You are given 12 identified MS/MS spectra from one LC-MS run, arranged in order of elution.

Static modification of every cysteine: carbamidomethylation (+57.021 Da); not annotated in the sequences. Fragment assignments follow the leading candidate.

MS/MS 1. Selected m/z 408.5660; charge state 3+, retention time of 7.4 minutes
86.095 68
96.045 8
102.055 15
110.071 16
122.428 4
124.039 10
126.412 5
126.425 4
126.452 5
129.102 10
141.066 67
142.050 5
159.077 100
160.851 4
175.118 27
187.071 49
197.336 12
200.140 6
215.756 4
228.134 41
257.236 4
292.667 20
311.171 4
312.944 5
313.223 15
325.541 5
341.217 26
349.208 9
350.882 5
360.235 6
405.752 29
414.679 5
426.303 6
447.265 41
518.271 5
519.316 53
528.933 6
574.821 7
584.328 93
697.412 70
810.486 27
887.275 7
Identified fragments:
y1+ +R 175.118
y3+ +GK 360.235
y4+ +S 447.265
y5+ +H 584.328
y5++ 292.667
y6+ +L 697.412
y6++ 349.208
y7+ +L 810.486
y7++ 405.752
y10++ +GGI 519.316
b2+ +GE 187.071
y11-H2O++ 574.821
a2+ 159.077
int(GGI) 228.134
int(GGIL) 341.217
imm L/I 86.095
imm E 102.055
imm H 110.071
Peptide candidates:
  GEGGILLHSGKR 99%
Molecular formula: C52H90N18O16
Cleavages seen: 7 of 11

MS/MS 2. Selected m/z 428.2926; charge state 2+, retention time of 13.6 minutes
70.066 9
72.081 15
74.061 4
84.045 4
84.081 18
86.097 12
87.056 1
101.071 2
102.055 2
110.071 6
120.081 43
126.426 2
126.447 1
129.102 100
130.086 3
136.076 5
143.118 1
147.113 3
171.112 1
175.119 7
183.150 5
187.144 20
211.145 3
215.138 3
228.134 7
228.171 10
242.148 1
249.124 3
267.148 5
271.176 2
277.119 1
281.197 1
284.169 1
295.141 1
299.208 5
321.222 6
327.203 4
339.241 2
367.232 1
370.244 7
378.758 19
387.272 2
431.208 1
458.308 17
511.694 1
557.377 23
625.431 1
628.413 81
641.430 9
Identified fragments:
y1+ +R 175.119
y3+ +VL 387.272
y4+ +A 458.308
y5+ +V 557.377
y6+ +A 628.413
y7++ +K 378.758
b2+ +VK 228.171
b3+ +A 299.208
y2-NH3+ 271.176
y3-NH3+ 370.244
b2-NH3+ 211.145
b3-H2O+ 281.197
int(AV-CO) 143.118
int(AV) 171.112
int(AVA) 242.148
imm V 72.081
imm K-NH3 84.081
imm L/I 86.097
Peptide candidates:
  VKAVAVLR 99%
Molecular formula: C39H74N12O9
Cleavages seen: 6 of 7

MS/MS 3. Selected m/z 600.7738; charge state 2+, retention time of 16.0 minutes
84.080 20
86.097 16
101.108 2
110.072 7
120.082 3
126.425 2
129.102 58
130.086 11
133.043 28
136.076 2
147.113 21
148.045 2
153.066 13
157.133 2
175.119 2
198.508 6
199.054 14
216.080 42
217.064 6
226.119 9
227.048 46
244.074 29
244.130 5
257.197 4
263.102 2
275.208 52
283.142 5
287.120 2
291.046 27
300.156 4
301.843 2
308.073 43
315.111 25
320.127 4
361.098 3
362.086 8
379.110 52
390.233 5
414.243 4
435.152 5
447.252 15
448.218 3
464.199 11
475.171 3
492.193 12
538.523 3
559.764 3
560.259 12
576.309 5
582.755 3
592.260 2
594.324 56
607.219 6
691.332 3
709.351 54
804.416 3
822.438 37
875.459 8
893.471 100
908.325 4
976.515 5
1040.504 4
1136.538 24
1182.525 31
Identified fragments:
y1+ +K 147.113
y2+ +K 275.208
y3+ +D 390.233
y4+ +G 447.252
y5+ +F 594.324
y6+ +D 709.351
y7+ +I 822.438
y8+ +A 893.471
y9+ +M(ox) 1040.504
b2+ +CM(ox) 308.073
b3+ +A 379.110
b4+ +I 492.193
b5+ +D 607.219
y1-H2O+ 129.102
y1-NH3+ 130.086
y2-H2O+ 257.197
y5-H2O+ 576.309
y7-H2O+ 804.416
y8-H2O+ 875.459
y9-CH4SO+ 976.515
b2-CH4SO+ 244.074
b3-CH4SO+ 315.111
b3-H2O+ 361.098
b8-H2O+ 908.325
a1+ 133.043
a4+ 464.199
precursor-NH3++ 592.260
int(DK) 244.130
int(DF) 263.102
int(AID) 300.156
int(DFGD) 435.152
int(FGDK) 448.218
imm K-NH3 84.080
imm L/I 86.097
imm K 101.108
imm F 120.082
Peptide candidates:
  CM(ox)AIDFGDKK 99%
Molecular formula: C50H81N13O17S2
Cleavages seen: 9 of 9

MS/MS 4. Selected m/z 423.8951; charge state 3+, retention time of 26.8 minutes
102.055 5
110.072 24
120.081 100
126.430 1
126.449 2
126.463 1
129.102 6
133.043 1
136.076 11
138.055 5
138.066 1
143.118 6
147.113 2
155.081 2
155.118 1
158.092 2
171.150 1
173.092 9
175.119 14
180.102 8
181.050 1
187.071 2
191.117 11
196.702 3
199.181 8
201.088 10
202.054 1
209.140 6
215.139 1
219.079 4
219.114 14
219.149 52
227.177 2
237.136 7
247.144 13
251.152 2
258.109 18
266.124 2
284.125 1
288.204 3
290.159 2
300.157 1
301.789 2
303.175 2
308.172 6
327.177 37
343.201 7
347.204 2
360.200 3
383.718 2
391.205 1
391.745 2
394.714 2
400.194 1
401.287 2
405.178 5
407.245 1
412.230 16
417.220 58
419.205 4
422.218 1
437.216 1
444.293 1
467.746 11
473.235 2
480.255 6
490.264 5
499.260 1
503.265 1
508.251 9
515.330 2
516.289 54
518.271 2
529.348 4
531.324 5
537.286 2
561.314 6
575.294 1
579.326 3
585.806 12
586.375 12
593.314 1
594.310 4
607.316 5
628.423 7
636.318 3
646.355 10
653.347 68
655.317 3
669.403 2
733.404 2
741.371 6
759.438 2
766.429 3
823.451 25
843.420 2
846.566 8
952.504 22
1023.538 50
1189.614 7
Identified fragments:
y1+ +R 175.119
y2+ +Q 303.175
y3+ +G 360.200
y4+ +G 417.220
y5+ +V 516.289
y6+ +H 653.347
y6++ 327.177
y7+ +I 766.429
y7++ 383.718
y8+ +G 823.451
y8++ 412.230
y9+ +E 952.504
y10+ +A 1023.538
y11++ +F 585.806
b2+ +VF 247.144
y1-NH3+ 158.092
y4-NH3+ 400.194
y5-NH3+ 499.260
y6-NH3+ 636.318
y9-H2O++ 467.746
y10-H2O++ 503.265
a2+ 219.149
int(AE-CO) 173.092
int(EG) 187.071
int(FA-CO) 191.117
int(AE) 201.088
int(HV-CO) 209.140
int(FA) 219.114
int(HV) 237.136
int(IH) 251.152
int(AEG) 258.109
int(EGI) 300.157
int(GIH) 308.172
int(FAEG) 405.178
int(EGIH) 437.216
imm E 102.055
imm H 110.072
imm F 120.081
Peptide candidates:
  VFAEGIHVGGQR 99%
Molecular formula: C56H88N18O16
Cleavages seen: 11 of 11

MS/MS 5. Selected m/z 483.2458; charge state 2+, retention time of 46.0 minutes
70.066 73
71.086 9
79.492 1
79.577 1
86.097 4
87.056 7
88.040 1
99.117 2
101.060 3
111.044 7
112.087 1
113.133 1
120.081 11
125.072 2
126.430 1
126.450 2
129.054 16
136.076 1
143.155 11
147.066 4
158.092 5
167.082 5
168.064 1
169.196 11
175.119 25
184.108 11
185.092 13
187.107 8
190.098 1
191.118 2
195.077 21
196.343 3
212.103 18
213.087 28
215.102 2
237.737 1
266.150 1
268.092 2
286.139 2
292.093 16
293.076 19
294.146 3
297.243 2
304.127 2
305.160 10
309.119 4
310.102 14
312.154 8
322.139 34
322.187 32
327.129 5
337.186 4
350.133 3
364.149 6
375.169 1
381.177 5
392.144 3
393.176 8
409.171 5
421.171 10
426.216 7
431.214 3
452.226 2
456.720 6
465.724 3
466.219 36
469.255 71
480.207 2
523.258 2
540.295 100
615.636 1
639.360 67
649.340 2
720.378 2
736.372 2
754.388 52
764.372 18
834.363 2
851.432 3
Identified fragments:
y1+ +R 175.119
y2+ +F 322.187
y3+ +F 469.255
y4+ +A 540.295
y5+ +V 639.360
y6+ +D 754.388
b2+ +NP 212.103
b3+ +D 327.129
y1-NH3+ 158.092
y2-NH3+ 305.160
y3-NH3+ 452.226
y6-H2O+ 736.372
b2-NH3+ 195.077
b3-H2O+ 309.119
b3-NH3+ 310.102
b4-NH3+ 409.171
b5-NH3+ 480.207
a1+ 87.056
a2+ 184.108
int(PD-CO) 185.092
int(DV-CO) 187.107
int(PD) 213.087
int(DV) 215.102
int(DVA) 286.139
int(PDV) 312.154
imm P 70.066
imm D 88.040
imm R-NH3 112.087
imm F 120.081
Peptide candidates:
  NPDVAFFR 99%
Molecular formula: C45H64N12O12
Cleavages seen: 6 of 7

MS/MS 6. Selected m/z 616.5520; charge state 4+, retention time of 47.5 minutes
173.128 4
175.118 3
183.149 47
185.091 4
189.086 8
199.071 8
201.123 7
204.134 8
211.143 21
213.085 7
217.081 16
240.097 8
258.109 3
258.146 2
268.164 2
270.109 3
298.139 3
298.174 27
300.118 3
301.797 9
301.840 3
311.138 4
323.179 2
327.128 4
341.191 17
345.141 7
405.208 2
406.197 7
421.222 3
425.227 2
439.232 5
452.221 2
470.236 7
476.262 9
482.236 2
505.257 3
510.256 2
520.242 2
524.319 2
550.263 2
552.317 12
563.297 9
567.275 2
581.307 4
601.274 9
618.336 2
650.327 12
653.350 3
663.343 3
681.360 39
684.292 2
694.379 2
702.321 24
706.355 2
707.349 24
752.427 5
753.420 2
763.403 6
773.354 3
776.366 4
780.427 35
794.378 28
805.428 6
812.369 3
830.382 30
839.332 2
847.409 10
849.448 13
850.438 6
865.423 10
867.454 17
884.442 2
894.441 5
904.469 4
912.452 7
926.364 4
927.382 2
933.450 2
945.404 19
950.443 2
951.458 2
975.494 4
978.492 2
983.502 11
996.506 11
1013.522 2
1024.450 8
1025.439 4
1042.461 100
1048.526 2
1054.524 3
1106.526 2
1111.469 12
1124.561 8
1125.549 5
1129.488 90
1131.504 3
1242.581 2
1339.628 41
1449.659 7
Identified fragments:
y2+ +GK 204.134
y3+ +H 341.191
y4+ +E 470.236
y5+ +M 601.274
y6+ +T 702.321
y7+ +A 773.354
y8+ +G 830.382
y9+ +D 945.404
y10+ +P 1042.461
y11+ +S 1129.488
y12+ +I 1242.581
y13+ +P 1339.628
b3+ +KFY 439.232
b4+ +L 552.317
b5+ +E 681.360
b6+ +V 780.427
b7+ +S 867.454
b8+ +E 996.506
b9+ +Q 1124.561
y3-H2O+ 323.179
y4-H2O+ 452.221
y8-H2O+ 812.369
y10-H2O+ 1024.450
y10-NH3+ 1025.439
y11-H2O+ 1111.469
y14-H2O+ 1449.659
b3-H2O+ 421.222
b5-H2O+ 663.343
b6-NH3+ 763.403
b7-H2O+ 849.448
b7-NH3+ 850.438
b7-H2O++ 425.227
b8-H2O+ 978.492
a4+ 524.319
a6+ 752.427
int(IS-CO) 173.128
int(PI-CO) 183.149
int(SP) 185.091
int(SE-H2O) 199.071
int(IS) 201.123
int(PI) 211.143
int(PD) 213.085
int(SE) 217.081
int(EQ-H2O) 240.097
int(EQ) 258.109
int(PDG) 270.109
int(PIS) 298.174
int(SPD) 300.118
int(FY) 311.138
int(SEQ-H2O) 327.128
int(SEQ) 345.141
int(YLE) 406.197
int(PISPD) 510.256
int(PISPDG) 567.275
Peptide candidates:
  KFYLEVSEQPISPDGATMEHGK 99%
Molecular formula: C109H167N27O36S
Cleavages seen: 18 of 21
Probably mixed in: STGVHVLSMAASGSSGMLR [z=3] - y1+ 175.118, b2+ 189.086, y4+ 476.262, b5+ 482.236, y5+ 563.297, b6+ 581.307, y6+ 650.327, y7+ 707.349, y8+ 794.378, y9+ 865.423, b10+ 983.502

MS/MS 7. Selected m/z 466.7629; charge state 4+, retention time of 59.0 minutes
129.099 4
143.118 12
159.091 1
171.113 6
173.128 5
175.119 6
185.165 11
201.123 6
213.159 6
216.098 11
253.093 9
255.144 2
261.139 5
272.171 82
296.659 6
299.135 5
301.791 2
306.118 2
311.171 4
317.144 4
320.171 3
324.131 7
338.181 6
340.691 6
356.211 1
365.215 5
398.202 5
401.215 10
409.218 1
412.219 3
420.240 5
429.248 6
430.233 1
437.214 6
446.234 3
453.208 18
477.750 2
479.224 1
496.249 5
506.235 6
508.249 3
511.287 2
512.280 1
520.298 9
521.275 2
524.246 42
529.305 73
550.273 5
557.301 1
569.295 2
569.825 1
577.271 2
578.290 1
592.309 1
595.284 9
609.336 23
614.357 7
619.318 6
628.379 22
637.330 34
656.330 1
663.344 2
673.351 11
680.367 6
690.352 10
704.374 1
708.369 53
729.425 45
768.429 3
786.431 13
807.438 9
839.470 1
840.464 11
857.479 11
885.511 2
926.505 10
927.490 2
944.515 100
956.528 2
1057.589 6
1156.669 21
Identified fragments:
y1+ +R 175.119
y2+ +P 272.171
y3+ +E 401.215
y4+ +K 529.305
y5+ +V 628.379
y6+ +T 729.425
y6++ 365.215
y7+ +Q 857.479
y7++ 429.248
y8+ +S 944.515
y9+ +L 1057.589
y10+ +V 1156.669
y11++ +A 614.357
b2+ +SL 201.123
b3+ +H 338.181
b4+ +D 453.208
b5+ +A 524.246
b6+ +L 637.330
b7+ +A 708.369
b8+ +V 807.438
y2-NH3+ 255.144
y4-NH3+ 512.280
y6-H2O++ 356.211
y7-H2O+ 839.470
y7-NH3+ 840.464
y7-H2O++ 420.240
y8-H2O+ 926.505
y8-NH3+ 927.490
y9-H2O++ 520.298
y10-H2O++ 569.825
b3-H2O+ 320.171
b5-H2O+ 506.235
b6-H2O+ 619.318
b7-H2O+ 690.352
a2+ 173.128
a5+ 496.249
a6+ 609.336
int(AV-CO) 143.118
int(AV) 171.113
int(VL-CO) 185.165
int(VL) 213.159
int(SQ) 216.098
int(HD) 253.093
int(SQT-H2O) 299.135
int(SQT) 317.144
int(HDA) 324.131
int(LHDA) 437.214
Peptide candidates:
  SLHDALAVLSQTVKEPR 99%
Molecular formula: C81H138N24O26
Cleavages seen: 15 of 16

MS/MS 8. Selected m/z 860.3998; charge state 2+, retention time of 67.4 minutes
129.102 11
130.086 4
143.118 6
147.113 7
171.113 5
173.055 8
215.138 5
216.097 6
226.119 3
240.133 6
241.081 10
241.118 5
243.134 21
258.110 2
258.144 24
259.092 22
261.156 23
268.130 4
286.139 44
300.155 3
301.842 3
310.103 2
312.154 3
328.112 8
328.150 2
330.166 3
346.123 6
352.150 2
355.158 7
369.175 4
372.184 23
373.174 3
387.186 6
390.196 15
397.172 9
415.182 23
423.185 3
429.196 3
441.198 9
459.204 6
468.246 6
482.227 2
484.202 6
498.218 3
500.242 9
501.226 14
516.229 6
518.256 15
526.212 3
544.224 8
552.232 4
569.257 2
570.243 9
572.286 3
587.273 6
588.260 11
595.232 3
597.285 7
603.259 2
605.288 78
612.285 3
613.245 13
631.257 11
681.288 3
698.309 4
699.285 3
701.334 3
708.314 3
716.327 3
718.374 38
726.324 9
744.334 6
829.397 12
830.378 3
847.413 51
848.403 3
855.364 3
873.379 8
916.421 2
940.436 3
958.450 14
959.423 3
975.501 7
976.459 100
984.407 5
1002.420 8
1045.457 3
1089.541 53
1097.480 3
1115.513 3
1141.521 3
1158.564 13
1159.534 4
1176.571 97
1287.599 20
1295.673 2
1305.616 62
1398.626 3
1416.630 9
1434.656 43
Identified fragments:
y1+ +K 147.113
y2+ +N 261.156
y3+ +E 390.196
y4+ +Q 518.256
y5+ +S 605.288
y6+ +L 718.374
y7+ +E 847.413
y8+ +E 976.459
y9+ +L 1089.541
y10+ +S 1176.571
y11+ +E 1305.616
y12+ +E 1434.656
b2+ +DG 173.055
b3+ +L 286.139
b4+ +E 415.182
b5+ +E 544.224
b6+ +S 631.257
b7+ +L 744.334
b8+ +E 873.379
b9+ +E 1002.420
b10+ +L 1115.513
y1-H2O+ 129.102
y1-NH3+ 130.086
y3-H2O+ 372.184
y3-NH3+ 373.174
y4-H2O+ 500.242
y4-NH3+ 501.226
y5-H2O+ 587.273
y5-NH3+ 588.260
y7-H2O+ 829.397
y8-H2O+ 958.450
y8-NH3+ 959.423
y10-H2O+ 1158.564
y11-H2O+ 1287.599
b3-H2O+ 268.130
b4-H2O+ 397.172
b5-H2O+ 526.212
b6-H2O+ 613.245
b7-H2O+ 726.324
b8-H2O+ 855.364
b9-H2O+ 984.407
a3+ 258.144
a4+ 387.186
a5+ 516.229
a6+ 603.259
int(GL-CO) 143.118
int(GL) 171.113
int(LE-CO) 215.138
int(SQ) 216.097
int(EE-H2O) 241.081
int(LE) 243.134
int(QE) 258.110
int(EE) 259.092
int(GLE) 300.155
int(ESL-H2O) 312.154
int(EES-H2O) 328.112
int(ESL) 330.166
int(EES) 346.123
int(GLEE) 429.196
int(LEES) 459.204
Peptide candidates:
  DGLEESLEELSQENK 99%
Molecular formula: C70H114N18O32
Cleavages seen: 13 of 14

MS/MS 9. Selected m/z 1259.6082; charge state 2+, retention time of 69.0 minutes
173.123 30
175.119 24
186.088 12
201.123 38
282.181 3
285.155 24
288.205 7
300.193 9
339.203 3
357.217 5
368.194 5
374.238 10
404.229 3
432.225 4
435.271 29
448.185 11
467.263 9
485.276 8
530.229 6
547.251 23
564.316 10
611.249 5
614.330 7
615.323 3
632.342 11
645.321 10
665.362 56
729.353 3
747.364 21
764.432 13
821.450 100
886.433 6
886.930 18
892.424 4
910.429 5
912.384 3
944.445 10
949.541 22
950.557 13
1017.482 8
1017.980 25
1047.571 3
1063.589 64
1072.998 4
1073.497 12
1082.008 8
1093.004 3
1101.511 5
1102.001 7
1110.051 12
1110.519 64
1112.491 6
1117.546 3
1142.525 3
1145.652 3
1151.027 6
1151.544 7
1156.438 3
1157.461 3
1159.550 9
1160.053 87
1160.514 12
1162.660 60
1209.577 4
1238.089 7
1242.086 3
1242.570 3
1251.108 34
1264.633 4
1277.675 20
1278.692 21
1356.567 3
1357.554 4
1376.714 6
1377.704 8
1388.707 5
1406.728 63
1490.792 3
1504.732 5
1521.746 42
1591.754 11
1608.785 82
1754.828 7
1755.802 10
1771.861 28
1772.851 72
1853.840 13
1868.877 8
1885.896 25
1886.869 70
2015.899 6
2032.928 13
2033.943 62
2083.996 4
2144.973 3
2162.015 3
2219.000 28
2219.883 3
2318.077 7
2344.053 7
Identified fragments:
y1+ +R 175.119
y2+ +L 288.205
y3+ +F 435.271
y4+ +E 564.316
y5+ +T 665.362
y6+ +V 764.432
y7+ +G 821.450
y8+ +K 949.541
y9+ +N 1063.589
y10+ +V 1162.660
y11+ +D 1277.675
y12+ +E 1406.728
y13+ +D 1521.746
y14+ +S 1608.785
y15+ +Y 1771.861
y15++ 886.433
y16+ +D 1886.869
y17+ +F 2033.943
y17++ 1017.482
y18+ +Q 2162.015
y19+ +G 2219.000
y20+ +V 2318.077
y20++ 1159.550
b2+ +TV 201.123
b3+ +V 300.193
b4+ +G 357.217
b5+ +Q 485.276
b6+ +F 632.342
b7+ +D 747.364
b8+ +Y 910.429
b10+ +SD 1112.491
b12+ +ED 1356.567
b17+ 1853.840
b21+ 2344.053
y10-NH3+ 1145.652
y12-H2O+ 1388.707
y13-NH3+ 1504.732
y14-NH3+ 1591.754
y15-NH3+ 1754.828
y16-H2O+ 1868.877
y17-H2O+ 2015.899
y18-NH3+ 2144.973
y18-NH3++ 1072.998
y19-NH3++ 1101.511
y20-NH3++ 1151.027
b3-H2O+ 282.181
b4-H2O+ 339.203
b5-H2O+ 467.263
b6-H2O+ 614.330
b6-NH3+ 615.323
b7-H2O+ 729.353
b8-H2O+ 892.424
precursor-NH3++ 1251.108
int(GQ) 186.088
int(VGQ) 285.155
int(VGQF) 432.225
int(GQFD) 448.185
Peptide candidates:
  TVVGQFDYSDEDVNKGVTEFLR 99%
Molecular formula: C111H168N28O39
Cleavages seen: 20 of 21

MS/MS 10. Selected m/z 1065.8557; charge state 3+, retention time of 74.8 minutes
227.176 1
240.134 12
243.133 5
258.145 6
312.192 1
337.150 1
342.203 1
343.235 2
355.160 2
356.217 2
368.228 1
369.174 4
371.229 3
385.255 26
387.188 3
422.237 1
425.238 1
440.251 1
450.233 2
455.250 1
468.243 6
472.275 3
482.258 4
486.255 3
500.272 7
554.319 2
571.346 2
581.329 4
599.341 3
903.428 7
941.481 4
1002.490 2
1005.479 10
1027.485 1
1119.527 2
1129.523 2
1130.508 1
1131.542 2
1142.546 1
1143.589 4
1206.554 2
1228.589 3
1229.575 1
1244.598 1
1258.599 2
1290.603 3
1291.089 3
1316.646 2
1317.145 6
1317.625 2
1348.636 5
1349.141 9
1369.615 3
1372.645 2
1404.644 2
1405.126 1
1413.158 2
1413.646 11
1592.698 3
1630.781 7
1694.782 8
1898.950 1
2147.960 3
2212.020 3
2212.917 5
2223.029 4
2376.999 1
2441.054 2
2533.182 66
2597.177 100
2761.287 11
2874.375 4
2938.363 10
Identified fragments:
y3+ +PLR 385.255
y8+ 1005.479
y9+ +N 1119.527
y10+ +S 1206.554
y11+ +Y 1369.615
y14+ +PEV 1694.782
y19+ 2223.029
y22+ +PNY 2597.177
y24++ +EV 1413.158
y25+ +I 2938.363
b3+ +GSI 258.145
b4+ +I 371.229
b5+ +E 500.272
b6+ +V 599.341
b11+ 1143.589
b24++ 1348.636
y3-NH3+ 368.228
y8-CH4SO+ 941.481
y14-CH4SO+ 1630.781
y22-NH3++ 1290.603
y24-NH3++ 1404.644
b3-H2O+ 240.134
b5-H2O+ 482.258
b6-H2O+ 581.329
a4+ 343.235
a5+ 472.275
a6+ 571.346
int(II) 227.176
int(IE) 243.133
int(IEV) 342.203
int(IIE) 356.217
b24++ M+1 1349.141
Peptide candidates:
  GSIIEVPNYAVSRDPEVYSNPNM(ox)FDPLR 90%
Molecular formula: C141H215N37O46S
Cleavages seen: 13 of 27

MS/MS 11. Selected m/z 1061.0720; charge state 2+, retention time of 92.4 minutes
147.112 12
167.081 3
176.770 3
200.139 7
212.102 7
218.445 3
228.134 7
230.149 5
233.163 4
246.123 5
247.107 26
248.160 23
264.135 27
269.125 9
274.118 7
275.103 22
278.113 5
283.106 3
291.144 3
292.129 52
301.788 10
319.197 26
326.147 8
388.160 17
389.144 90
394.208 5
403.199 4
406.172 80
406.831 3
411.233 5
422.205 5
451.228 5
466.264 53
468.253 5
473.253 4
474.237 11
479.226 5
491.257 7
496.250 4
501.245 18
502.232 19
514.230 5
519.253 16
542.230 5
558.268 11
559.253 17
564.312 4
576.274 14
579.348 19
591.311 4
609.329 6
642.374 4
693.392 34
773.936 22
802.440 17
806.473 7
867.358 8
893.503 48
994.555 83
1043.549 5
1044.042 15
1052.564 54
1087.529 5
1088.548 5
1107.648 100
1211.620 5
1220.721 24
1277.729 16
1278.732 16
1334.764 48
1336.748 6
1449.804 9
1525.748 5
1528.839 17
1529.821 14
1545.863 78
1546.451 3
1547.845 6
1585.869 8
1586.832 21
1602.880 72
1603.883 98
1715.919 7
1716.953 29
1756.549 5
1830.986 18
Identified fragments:
y1+ +K 147.112
y2+ +T 248.160
y3+ +A 319.197
y4+ +F 466.264
y5+ +L 579.348
y6+ +N 693.392
y7+ +L 806.473
y8+ +S 893.503
y9+ +T 994.555
y10+ +L 1107.648
y11+ +I 1220.721
y13+ +GG 1334.764
y15+ +PN 1545.863
y16+ +G 1602.880
b2+ +QY 292.129
b3+ +N 406.172
b4+ +L 519.253
b5+ +G 576.274
y2-H2O+ 230.149
y15-NH3+ 1528.839
y16-NH3+ 1585.869
b2-H2O+ 274.118
b2-NH3+ 275.103
b3-H2O+ 388.160
b3-NH3+ 389.144
b4-H2O+ 501.245
b4-NH3+ 502.232
b5-H2O+ 558.268
b5-NH3+ 559.253
b15-NH3+ 1525.748
a2+ 264.135
a4+ 491.257
precursor-NH3++ 1052.564
int(NL-CO) 200.139
int(PN) 212.102
int(NL) 228.134
int(GPN) 269.125
int(YN) 278.113
int(GPNG) 326.147
y16+ M+1 1603.883
Peptide candidates:
  QYNLGPNGGILTSLNLFATK 99%
Molecular formula: C96H153N25O29
Cleavages seen: 16 of 19

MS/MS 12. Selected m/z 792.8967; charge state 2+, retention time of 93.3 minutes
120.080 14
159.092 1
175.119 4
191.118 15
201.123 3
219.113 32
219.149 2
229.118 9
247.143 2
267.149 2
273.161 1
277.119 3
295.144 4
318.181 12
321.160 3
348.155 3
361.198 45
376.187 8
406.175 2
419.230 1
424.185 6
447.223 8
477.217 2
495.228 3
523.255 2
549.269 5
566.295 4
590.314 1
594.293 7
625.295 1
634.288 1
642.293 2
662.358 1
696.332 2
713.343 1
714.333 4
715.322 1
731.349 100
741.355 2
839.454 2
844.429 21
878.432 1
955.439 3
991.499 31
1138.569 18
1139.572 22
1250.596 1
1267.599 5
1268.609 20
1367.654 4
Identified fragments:
y1+ +R 175.119
y2+ +W 361.198
y5+ +SAD 634.288
y6+ +P 731.349
y7+ +I 844.429
y8+ +F 991.499
y9+ +F 1138.569
y10+ +E 1267.599
b2+ +AF 219.113
b3+ +V 318.181
b4+ +E 447.223
b5+ +F 594.293
b6+ +F 741.355
y6-H2O+ 713.343
y10-NH3+ 1250.596
a2+ 191.118
a4+ 419.230
a5+ 566.295
int(VE-CO) 201.123
int(FV-CO) 219.149
int(VE) 229.118
int(FV) 247.143
int(FF-CO) 267.149
int(EF) 277.119
int(FF) 295.144
int(FVE) 376.187
int(EFF-H2O) 406.175
int(EFF) 424.185
int(FVEF) 523.255
imm F 120.080
imm W 159.092
y9+ M+1 1139.572
Peptide candidates:
  AFVEFFIPSADWR 99%
Molecular formula: C78H105N17O19
Cleavages seen: 9 of 12

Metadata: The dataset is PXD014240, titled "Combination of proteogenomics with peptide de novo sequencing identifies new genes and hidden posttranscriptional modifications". Species of origin: Sordaria macrospora. Sample details: strain: R19027 (wild type); genotype: wild type; genome: PRJNA391581; material: mycelium; time: 7 days; medium: BMM liquid medium; method: trypsin digestion, pH 8. The proteins underwent trypsin digestion.